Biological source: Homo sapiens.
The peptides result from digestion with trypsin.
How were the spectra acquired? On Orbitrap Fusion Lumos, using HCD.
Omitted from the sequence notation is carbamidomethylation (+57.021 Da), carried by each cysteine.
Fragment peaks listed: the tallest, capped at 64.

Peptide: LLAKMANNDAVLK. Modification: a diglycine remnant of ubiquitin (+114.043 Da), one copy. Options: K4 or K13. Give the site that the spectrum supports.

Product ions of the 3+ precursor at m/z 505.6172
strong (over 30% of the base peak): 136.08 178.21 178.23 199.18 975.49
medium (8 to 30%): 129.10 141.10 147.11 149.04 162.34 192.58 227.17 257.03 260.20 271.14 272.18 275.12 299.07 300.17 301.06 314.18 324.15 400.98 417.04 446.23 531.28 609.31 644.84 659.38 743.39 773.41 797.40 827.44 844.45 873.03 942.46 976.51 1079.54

The observation of y1 at 147.11, y8 at 844.45 and y9 at 975.49 is consistent with K4 and inconsistent with K13. LLAK[GG]MANNDAVLK, modified at K4.

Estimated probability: 99%
Annotated peaks: 129.10: y1-H2O; 147.11: y1; 199.18: a2; 227.17: b2; 260.20: y2; 644.84: y11²⁺; 773.41: y7; 844.45: y8; 975.49: y9